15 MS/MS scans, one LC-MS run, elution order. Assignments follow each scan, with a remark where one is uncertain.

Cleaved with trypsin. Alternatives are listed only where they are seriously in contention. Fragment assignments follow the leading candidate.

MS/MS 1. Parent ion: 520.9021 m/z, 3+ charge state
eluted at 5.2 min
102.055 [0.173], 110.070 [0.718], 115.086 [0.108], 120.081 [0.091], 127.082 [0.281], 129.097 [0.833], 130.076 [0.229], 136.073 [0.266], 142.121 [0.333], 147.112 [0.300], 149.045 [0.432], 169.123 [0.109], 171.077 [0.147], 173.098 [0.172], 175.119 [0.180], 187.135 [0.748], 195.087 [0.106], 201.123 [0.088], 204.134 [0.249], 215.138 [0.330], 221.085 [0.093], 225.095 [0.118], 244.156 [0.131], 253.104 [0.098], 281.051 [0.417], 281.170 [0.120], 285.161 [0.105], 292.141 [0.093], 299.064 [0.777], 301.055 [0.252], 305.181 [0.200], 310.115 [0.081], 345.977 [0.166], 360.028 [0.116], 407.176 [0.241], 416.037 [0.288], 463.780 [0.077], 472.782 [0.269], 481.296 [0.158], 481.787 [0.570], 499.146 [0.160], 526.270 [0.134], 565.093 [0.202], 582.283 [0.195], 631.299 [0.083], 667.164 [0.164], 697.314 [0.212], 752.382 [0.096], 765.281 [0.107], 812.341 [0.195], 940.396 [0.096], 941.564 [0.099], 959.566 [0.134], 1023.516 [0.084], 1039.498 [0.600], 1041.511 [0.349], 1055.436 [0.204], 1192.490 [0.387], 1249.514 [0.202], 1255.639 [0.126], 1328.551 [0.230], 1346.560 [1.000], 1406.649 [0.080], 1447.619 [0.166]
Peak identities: {"110.070": "imm(H)", "136.073": "imm(Y)", "147.112": "y1", "204.134": "y2", "215.138": "b2", "292.141": "internal PGH", "305.181": "y3", "310.115": "internal GHD", "582.283": "y5", "697.314": "y6", "812.341": "y7", "940.396": "y8", "1055.436": "y9", "1192.490": "y10", "1249.514": "y11", "1328.551": "y12-H2O", "1346.560": "y12", "1447.619": "y13"}
Possible identities: {"ITPGHDQN(+0.98)DYNTGK": "confident, 98%"}
Formula: C65H97N19O26
Bond coverage: 12 of 13
Precursor neutral mass: 1559.684 Da
Order not fixed by the main ion series: Y10-N11

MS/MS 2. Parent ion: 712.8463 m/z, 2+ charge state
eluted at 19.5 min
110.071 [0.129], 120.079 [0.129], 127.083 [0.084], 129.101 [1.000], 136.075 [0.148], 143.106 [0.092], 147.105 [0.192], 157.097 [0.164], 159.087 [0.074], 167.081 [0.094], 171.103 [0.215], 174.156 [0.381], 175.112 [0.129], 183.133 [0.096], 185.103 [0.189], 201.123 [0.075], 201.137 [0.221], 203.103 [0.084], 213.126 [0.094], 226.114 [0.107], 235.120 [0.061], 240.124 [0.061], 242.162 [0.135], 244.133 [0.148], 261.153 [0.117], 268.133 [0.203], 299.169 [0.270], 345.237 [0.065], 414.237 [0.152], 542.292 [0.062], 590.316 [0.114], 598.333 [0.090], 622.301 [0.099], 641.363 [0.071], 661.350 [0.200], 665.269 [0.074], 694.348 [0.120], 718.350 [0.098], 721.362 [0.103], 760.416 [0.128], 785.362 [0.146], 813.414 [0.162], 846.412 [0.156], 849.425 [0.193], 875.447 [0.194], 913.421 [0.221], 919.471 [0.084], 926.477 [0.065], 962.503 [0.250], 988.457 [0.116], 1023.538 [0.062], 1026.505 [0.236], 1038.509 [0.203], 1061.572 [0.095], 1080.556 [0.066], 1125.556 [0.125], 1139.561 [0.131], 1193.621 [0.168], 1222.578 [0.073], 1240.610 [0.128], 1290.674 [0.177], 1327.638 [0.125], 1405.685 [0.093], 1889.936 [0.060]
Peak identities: {"129.101": "y1-H2O", "136.075": "imm(Y)", "157.097": "a2", "167.081": "b2-H2O", "244.133": "y2-NH3", "261.153": "y2", "268.133": "b3-H2O", "590.316": "y5", "661.350": "y6", "665.269": "b6", "760.416": "y7", "875.447": "y8", "1038.509": "y9", "1139.561": "y10", "1222.578": "y11-H2O", "1240.610": "y11", "1327.638": "y12"}
Possible identities: {"PSTTYDVASLENK": "confident, 99%"}
Formula: C61H97N15O24
Bond coverage: 9 of 12
Precursor neutral mass: 1423.678 Da
Order not fixed by the main ion series: S9-E11, N12-K13

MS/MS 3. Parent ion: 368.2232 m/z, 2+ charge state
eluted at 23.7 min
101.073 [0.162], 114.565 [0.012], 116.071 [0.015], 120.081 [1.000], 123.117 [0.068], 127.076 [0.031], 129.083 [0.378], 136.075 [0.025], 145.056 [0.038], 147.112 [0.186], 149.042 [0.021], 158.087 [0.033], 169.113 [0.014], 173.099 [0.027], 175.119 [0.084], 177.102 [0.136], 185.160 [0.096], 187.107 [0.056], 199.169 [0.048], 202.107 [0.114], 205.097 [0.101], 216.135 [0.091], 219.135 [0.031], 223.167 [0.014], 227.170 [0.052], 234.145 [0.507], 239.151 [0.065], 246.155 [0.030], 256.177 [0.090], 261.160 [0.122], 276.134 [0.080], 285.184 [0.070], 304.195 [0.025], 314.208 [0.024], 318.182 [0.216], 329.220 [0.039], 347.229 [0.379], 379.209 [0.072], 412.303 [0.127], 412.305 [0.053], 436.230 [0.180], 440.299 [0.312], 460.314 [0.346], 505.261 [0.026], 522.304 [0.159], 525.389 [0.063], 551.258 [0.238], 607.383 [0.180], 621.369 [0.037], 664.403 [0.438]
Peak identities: {"120.081": "imm(F)", "147.112": "y1", "177.102": "internal GF-CO", "205.097": "internal GF", "216.135": "y2-H2O", "234.145": "y2", "261.160": "internal FL", "276.134": "b3", "304.195": "y5 2+", "314.208": "internal LLS", "318.182": "internal GFL", "329.220": "y3-H2O", "347.229": "y3", "460.314": "y4", "607.383": "y5", "664.403": "y6"}
Possible identities: {"AGFLLSK": "confident, 99%"}
Formula: C35H58N8O9
Bond coverage: 6 of 6
Precursor neutral mass: 734.432 Da
Order not fixed by the main ion series: none

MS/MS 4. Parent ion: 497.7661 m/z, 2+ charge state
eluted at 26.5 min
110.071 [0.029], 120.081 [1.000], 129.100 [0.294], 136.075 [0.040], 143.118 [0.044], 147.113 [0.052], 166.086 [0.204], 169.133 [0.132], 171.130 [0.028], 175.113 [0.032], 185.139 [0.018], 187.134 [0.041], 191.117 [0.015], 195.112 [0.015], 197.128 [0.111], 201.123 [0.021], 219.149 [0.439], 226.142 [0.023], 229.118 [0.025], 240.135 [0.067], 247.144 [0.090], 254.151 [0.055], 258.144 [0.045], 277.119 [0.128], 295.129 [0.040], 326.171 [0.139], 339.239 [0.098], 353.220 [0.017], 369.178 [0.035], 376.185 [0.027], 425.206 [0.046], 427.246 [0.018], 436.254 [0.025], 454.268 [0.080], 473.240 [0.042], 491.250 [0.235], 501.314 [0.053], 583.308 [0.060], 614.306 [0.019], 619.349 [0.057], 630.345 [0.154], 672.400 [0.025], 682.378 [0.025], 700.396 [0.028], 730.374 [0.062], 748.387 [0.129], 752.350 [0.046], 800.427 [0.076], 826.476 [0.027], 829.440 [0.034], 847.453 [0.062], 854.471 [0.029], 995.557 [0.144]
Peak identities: {"120.081": "imm(F)", "166.086": "y1", "169.133": "internal PV-CO", "197.128": "internal PV", "201.123": "internal VE-CO", "219.149": "a2", "229.118": "internal VE", "240.135": "internal EK-H2O", "247.144": "b2", "258.144": "internal EK", "277.119": "y2-H2O", "295.129": "y2", "326.171": "internal PVE", "376.185": "b3", "454.268": "internal VEKP", "473.240": "y4-H2O", "491.250": "y4", "619.349": "y5", "700.396": "b6", "730.374": "y6-H2O", "748.387": "y6", "829.440": "b7", "847.453": "y7"}
Possible identities: {"FVEKPVEF": "confident, 99%"}
Formula: C49H71N9O13
Bond coverage: 6 of 7
Precursor neutral mass: 993.518 Da
Order not fixed by the main ion series: P5-V6

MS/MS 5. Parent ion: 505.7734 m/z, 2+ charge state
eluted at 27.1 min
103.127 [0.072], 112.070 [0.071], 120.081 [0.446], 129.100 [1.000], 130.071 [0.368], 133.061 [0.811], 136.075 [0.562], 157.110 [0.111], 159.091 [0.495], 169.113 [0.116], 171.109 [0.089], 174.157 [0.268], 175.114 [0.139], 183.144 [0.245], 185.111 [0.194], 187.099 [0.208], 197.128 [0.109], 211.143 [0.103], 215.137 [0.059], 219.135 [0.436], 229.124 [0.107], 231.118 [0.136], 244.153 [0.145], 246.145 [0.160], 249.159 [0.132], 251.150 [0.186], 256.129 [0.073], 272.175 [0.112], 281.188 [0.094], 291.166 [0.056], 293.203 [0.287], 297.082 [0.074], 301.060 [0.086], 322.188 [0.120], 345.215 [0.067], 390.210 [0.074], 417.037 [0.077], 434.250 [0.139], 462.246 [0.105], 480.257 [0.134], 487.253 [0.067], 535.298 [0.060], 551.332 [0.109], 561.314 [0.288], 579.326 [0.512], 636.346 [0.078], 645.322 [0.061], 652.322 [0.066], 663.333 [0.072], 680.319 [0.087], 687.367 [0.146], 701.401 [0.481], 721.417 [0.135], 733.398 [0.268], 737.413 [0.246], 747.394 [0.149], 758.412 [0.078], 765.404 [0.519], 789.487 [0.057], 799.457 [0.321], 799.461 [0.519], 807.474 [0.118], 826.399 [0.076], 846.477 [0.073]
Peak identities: {"133.061": "y1", "159.091": "imm(W)", "246.145": "y2", "251.150": "b2", "322.188": "b3", "462.246": "b5-H2O", "480.257": "b5", "551.332": "a6", "561.314": "b6-H2O", "579.326": "b6", "737.413": "a7", "747.394": "b7-H2O", "765.404": "b7"}
Possible identities: {"LHAGTVWIN": "confident, 99%"}
Formula: C47H71N13O12
Bond coverage: 6 of 8
Precursor neutral mass: 1009.532 Da
Order not fixed by the main ion series: L1-H2, G4-T5

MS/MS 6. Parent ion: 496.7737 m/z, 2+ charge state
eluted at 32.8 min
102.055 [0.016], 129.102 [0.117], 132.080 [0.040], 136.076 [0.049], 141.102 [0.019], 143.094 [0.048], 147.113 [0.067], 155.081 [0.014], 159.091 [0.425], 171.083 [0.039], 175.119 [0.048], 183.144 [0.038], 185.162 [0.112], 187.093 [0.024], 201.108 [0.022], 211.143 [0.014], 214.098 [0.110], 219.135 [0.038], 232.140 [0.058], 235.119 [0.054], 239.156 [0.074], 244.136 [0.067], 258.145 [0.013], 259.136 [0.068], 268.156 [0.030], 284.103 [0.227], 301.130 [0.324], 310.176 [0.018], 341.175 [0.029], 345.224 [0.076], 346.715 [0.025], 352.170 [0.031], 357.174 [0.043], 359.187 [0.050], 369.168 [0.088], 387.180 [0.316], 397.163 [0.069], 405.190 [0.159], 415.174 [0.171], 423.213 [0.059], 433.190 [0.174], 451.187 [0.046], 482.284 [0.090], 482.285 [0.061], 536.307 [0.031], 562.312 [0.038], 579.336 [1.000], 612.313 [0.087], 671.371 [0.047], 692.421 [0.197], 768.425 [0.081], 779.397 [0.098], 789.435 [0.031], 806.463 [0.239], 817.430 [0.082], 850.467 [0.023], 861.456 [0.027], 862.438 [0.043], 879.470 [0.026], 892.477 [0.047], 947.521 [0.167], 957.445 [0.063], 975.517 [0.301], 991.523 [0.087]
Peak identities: {"159.091": "imm(W)", "175.119": "y1", "211.143": "internal LP", "232.140": "y2", "235.119": "internal PH", "284.103": "b2-NH3", "301.130": "b2", "345.224": "y3", "346.715": "y6 2+", "482.284": "y4", "562.312": "y5-NH3", "579.336": "y5", "692.421": "y6", "789.435": "y7-NH3", "806.463": "y7"}
Possible identities: {"WNLPHLGR": "confident, 99%"}
Formula: C46H69N15O10
Bond coverage: 7 of 7
Precursor neutral mass: 991.533 Da
Order not fixed by the main ion series: none

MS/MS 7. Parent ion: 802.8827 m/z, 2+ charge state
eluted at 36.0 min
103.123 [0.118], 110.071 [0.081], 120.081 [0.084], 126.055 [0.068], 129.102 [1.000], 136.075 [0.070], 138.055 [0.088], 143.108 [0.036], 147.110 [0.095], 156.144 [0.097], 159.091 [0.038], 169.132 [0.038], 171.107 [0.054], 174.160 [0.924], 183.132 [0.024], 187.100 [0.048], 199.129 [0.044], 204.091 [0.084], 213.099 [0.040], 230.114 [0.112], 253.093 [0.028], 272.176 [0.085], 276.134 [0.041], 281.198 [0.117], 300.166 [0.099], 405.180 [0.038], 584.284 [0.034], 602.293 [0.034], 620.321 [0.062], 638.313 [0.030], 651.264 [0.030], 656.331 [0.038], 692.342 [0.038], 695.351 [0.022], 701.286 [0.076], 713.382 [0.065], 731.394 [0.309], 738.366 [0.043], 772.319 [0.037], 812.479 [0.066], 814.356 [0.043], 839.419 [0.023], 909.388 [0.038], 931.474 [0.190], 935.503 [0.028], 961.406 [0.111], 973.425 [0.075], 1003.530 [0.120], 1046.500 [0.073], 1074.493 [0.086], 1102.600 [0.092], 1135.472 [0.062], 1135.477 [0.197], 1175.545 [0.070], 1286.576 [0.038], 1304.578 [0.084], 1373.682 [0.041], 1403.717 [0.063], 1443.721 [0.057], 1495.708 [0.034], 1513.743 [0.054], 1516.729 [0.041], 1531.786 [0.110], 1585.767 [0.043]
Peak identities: {"129.102": "y1-H2O", "159.091": "imm(W)", "272.176": "a2", "300.166": "b2", "620.321": "y6", "931.474": "y9", "1046.500": "y10", "1175.545": "y11", "1286.576": "y12-H2O", "1304.578": "y12"}
Possible identities: {"LWEEDPDVSELSGK at M+1": "probable, 85%"}
Formula: C70H106N16O27
Bond coverage: 5 of 13
Precursor neutral mass: 1603.751 Da (M+1 peak)
Order not fixed by the main ion series: L1-W2, P6-V8, S9-K14

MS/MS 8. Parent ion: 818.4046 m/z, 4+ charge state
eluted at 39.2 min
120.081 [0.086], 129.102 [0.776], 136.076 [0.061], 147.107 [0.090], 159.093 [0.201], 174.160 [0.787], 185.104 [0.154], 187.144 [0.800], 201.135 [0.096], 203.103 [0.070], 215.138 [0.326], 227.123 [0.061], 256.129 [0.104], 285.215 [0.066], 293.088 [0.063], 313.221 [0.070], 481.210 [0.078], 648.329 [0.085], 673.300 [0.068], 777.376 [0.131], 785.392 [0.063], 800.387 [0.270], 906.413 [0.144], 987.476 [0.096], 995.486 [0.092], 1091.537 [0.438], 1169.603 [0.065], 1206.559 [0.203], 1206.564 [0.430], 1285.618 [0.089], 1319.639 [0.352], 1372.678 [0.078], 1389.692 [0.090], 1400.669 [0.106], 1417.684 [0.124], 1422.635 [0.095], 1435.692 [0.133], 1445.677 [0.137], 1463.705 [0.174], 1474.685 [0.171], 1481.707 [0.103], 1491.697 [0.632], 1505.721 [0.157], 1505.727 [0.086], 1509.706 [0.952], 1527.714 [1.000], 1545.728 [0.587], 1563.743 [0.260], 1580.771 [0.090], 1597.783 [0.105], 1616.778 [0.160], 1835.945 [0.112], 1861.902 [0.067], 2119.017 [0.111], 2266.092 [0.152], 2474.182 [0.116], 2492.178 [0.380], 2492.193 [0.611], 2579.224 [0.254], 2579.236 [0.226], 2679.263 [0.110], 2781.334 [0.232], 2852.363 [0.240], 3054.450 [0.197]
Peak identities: {"120.081": "imm(F)", "159.093": "imm(W)", "187.144": "a2", "203.103": "internal TT", "215.138": "b2", "648.329": "y6", "777.376": "y7", "906.413": "y8", "995.486": "y17 2+", "1091.537": "y10", "1206.559": "y11", "1319.639": "y12", "1389.692": "b13-H2O", "1417.684": "y25-H2O 2+", "1474.685": "b27-NH3 2+", "1505.721": "y13", "1527.714": "y27 2+", "1861.902": "y16", "2119.017": "y18", "2266.092": "y19", "2474.182": "b22-H2O", "2492.193": "b22", "2579.224": "y22", "2781.334": "y24", "2852.363": "y25", "3054.450": "y27"}
Possible identities: {"TLTTATTSPEFEKDQLWLN(+0.98)GKEESLGSER at M+2": "probable, 90%"}
Formula: C141H222N36O53
Bond coverage: 15 of 28
Precursor neutral mass: 3269.589 Da (M+2 peak)
Order not fixed by the main ion series: T1-L2, S8-E10, D14-L16, G20-K21, S24-R29

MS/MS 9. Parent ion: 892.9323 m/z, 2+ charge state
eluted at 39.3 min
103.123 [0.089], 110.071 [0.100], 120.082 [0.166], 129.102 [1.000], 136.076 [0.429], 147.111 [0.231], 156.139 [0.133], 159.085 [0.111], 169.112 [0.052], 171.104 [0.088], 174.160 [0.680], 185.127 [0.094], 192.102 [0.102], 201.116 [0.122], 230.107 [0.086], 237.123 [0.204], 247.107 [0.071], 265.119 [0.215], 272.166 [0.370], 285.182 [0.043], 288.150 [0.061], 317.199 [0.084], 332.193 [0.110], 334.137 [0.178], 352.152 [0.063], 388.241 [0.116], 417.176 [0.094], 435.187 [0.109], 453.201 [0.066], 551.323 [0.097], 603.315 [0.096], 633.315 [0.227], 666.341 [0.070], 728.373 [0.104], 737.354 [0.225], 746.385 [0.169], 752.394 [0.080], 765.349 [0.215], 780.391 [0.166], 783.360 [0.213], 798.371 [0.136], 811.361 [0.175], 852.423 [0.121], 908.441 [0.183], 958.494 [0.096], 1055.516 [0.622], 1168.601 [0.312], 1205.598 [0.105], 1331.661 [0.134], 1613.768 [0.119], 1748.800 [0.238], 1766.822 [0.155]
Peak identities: {"120.082": "imm(F)", "129.102": "y1-H2O", "136.076": "imm(Y)", "147.111": "y1", "237.123": "a2", "247.107": "b2-H2O", "265.119": "b2", "334.137": "b3-H2O", "352.152": "b3", "435.187": "b4-H2O", "453.201": "b4", "551.323": "y5", "666.341": "y6", "780.391": "y7", "908.441": "y8", "1055.516": "y9", "1168.601": "y10", "1331.661": "y11"}
Possible identities: {"YTSTYIFQNDYAAVK at M+1": "confident, 99%"}
Formula: C83H118N18O26
Bond coverage: 10 of 14
Precursor neutral mass: 1783.850 Da (M+1 peak)
Order not fixed by the main ion series: Y1-T2, Y11-V14

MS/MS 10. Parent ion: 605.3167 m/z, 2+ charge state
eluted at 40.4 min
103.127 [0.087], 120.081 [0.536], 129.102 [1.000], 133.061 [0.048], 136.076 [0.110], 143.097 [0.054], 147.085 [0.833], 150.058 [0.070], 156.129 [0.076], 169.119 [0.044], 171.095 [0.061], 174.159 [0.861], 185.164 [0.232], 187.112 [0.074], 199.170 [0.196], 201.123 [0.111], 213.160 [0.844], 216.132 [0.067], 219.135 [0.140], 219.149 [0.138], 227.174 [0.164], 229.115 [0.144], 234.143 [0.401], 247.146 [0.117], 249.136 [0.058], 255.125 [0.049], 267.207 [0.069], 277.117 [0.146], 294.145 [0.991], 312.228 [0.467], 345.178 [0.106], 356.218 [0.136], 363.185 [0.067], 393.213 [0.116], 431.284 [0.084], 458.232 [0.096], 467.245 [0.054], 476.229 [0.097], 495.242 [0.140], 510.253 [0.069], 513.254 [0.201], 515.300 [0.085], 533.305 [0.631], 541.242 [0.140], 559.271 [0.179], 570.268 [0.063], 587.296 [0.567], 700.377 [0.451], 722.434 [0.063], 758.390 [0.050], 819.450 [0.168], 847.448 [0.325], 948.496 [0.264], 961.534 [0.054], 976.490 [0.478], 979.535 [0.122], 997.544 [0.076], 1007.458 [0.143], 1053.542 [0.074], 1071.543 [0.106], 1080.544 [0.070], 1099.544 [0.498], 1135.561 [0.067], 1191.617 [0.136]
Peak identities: none
Possible identities: not identified
Precursor neutral mass: 1208.619 Da

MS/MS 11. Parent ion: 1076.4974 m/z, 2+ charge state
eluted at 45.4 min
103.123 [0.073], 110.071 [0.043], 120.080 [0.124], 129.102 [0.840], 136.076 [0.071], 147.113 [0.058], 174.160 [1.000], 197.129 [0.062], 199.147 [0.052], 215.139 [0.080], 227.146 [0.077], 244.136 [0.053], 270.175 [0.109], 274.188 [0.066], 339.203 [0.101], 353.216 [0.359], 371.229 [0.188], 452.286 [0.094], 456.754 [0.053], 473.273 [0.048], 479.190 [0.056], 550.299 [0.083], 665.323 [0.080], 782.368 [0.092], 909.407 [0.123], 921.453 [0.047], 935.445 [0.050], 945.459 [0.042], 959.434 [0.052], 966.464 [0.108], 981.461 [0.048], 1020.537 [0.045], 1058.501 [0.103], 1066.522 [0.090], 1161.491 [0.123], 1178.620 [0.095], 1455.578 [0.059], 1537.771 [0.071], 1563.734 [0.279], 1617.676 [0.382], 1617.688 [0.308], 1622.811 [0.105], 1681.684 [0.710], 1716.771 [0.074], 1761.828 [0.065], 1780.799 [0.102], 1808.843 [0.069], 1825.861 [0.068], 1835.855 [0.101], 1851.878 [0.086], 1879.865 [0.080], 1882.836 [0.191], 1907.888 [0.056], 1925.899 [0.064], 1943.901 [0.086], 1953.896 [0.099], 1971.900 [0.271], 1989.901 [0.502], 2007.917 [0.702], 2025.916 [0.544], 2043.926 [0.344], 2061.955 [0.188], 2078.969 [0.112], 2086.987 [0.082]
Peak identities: {"110.071": "imm(H)", "120.080": "imm(F)", "129.102": "a2", "274.188": "y2", "353.216": "b4-H2O", "371.229": "b4", "452.286": "b5-H2O", "550.299": "y4", "665.323": "y5", "909.407": "y7", "1161.491": "y9", "1455.578": "y11", "1617.688": "y13-CH4SO", "1681.684": "y13"}
Possible identities: {"GVITVPEFM(+15.99)HDEDDFEVR at M+1": "probable, 85%"}
Formula: C94H139N23O33S
Bond coverage: 8 of 17
Precursor neutral mass: 2150.980 Da (M+1 peak)
Order not fixed by the main ion series: G1-T4, P6-E7, F8-M9, H10-D11, E12-D13, F15-E16, V17-R18

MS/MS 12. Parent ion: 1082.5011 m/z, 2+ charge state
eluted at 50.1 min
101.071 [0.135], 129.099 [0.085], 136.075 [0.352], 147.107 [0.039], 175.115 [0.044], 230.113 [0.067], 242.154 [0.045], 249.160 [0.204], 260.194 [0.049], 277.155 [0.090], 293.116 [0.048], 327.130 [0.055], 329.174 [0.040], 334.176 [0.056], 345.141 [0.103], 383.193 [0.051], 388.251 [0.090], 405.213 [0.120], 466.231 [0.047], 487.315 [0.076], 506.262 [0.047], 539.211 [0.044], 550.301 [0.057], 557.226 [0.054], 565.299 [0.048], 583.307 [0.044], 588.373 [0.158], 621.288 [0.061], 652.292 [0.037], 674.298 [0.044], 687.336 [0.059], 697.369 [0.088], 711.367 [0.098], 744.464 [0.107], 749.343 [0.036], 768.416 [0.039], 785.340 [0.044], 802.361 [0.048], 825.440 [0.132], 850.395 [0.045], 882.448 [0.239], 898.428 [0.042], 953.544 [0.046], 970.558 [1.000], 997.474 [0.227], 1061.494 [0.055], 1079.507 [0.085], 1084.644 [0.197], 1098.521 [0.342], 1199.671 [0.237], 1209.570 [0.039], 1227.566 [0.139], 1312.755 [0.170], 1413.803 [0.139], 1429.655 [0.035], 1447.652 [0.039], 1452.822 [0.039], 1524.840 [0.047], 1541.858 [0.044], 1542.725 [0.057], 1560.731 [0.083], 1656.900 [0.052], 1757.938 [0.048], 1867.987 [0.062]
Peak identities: none
Possible identities: none found
Precursor neutral mass: 2162.988 Da

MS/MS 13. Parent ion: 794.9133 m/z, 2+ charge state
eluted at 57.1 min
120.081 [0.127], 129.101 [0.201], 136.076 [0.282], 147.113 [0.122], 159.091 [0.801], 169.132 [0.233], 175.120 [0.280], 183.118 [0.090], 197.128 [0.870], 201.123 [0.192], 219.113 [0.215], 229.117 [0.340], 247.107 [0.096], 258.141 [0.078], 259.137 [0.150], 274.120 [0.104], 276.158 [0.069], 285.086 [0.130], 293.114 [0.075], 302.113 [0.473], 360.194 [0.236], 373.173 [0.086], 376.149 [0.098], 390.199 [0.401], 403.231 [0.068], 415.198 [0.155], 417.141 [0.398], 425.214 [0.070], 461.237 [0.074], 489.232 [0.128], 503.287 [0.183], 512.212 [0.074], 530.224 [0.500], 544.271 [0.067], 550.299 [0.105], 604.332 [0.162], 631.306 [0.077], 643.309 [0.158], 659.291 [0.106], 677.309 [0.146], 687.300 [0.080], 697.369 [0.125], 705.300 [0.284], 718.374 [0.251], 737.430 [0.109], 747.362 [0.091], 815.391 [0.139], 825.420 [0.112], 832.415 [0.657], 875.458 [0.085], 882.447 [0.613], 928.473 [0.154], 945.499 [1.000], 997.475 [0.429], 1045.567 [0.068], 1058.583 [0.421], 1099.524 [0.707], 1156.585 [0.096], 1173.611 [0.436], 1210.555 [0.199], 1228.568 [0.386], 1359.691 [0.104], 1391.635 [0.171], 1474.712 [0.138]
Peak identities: {"129.101": "y1-H2O", "147.113": "y1", "159.091": "imm(W)", "201.123": "a2", "229.117": "b2", "274.120": "internal DW-CO", "276.158": "y2", "302.113": "internal DW", "373.173": "y3-NH3", "390.199": "y3", "415.198": "b3", "417.141": "internal DWD", "503.287": "y4", "512.212": "b4-H2O", "530.224": "b4", "604.332": "y5", "643.309": "b5", "718.374": "y6", "815.391": "y7-NH3", "832.415": "y7", "928.473": "y8-NH3", "945.499": "y8", "1058.583": "y9", "1156.585": "y10-NH3", "1173.611": "y10", "1359.691": "y11", "1474.712": "y12"}
Possible identities: {"IDWDILNNTINEK at M+1": "probable, 90%"}
Formula: C70H110N18O24
Bond coverage: 12 of 12
Precursor neutral mass: 1587.812 Da (M+1 peak)
Order not fixed by the main ion series: none

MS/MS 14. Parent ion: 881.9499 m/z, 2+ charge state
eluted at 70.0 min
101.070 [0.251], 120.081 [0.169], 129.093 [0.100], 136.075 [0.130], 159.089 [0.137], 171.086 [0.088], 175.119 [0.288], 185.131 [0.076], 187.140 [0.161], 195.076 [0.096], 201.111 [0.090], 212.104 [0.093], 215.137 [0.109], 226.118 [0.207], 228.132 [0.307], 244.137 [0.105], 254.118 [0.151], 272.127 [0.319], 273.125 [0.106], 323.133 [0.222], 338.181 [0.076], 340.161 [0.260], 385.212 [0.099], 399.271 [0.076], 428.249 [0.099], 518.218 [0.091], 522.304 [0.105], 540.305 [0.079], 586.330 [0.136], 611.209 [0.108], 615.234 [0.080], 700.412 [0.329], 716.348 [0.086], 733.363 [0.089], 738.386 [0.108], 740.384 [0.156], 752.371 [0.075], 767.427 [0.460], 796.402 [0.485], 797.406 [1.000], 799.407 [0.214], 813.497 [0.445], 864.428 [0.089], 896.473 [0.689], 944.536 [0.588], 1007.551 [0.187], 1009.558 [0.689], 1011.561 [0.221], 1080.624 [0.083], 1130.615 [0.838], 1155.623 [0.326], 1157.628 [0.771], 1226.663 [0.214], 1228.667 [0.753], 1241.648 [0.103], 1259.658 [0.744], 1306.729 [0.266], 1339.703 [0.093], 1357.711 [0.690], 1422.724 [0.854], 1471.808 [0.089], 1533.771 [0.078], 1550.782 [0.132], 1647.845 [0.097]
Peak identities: {"101.070": "imm(Q)", "136.075": "imm(Y)", "159.089": "imm(W)", "175.119": "y1", "195.076": "b2-NH3", "212.104": "b2", "323.133": "b3-NH3", "340.161": "b3", "700.412": "y6", "813.497": "y7", "944.536": "y8", "1130.615": "y9", "1241.648": "y10-H2O", "1259.658": "y10", "1422.724": "y11", "1550.782": "y12", "1647.845": "y13"}
Possible identities: {"NPQYEWMLNALNLR at M+1": "probable, 90%"}
Formula: C79H120N22O22S
Bond coverage: 9 of 13
Precursor neutral mass: 1761.885 Da (M+1 peak)
Order not fixed by the main ion series: N9-L13

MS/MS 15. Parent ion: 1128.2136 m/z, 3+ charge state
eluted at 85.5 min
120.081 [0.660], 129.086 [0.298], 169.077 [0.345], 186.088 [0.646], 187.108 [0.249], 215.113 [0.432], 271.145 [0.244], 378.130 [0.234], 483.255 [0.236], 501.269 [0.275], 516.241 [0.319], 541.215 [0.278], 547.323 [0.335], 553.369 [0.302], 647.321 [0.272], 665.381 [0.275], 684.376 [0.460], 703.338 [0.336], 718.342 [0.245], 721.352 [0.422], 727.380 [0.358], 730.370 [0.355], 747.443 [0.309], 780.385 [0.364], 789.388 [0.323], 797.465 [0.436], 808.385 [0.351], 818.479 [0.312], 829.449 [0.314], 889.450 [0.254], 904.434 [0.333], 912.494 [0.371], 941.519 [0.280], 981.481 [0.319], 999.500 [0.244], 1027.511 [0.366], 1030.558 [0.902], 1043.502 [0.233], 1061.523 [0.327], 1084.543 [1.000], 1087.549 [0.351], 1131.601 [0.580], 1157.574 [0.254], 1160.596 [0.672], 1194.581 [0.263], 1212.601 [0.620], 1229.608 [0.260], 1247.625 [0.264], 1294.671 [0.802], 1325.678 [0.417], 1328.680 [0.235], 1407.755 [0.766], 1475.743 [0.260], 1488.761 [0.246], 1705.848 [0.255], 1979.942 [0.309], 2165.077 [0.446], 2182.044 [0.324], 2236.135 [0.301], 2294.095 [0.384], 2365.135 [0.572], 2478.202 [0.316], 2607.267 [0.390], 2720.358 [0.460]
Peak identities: {"120.081": "imm(F)", "186.088": "b2", "378.130": "internal FDD", "547.323": "y5", "684.376": "y6", "797.465": "y7", "912.494": "y8", "981.481": "y17-H2O 2+", "1027.511": "y9", "1084.543": "y10", "1194.581": "y11-H2O", "1212.601": "y11", "1325.678": "y12", "1488.761": "y13", "1979.942": "y17", "2182.044": "y19"}
Possible identities: {"GQFDDVLEIALSDFETNYLQGN(+0.98)DIHTLASR": "probable, 90%"}
Formula: C148H224N38O53
Bond coverage: 12 of 29
Precursor neutral mass: 3381.619 Da
Order not fixed by the main ion series: G1-Q2, F3-L11, S12-D13, F14-N17, T26-R30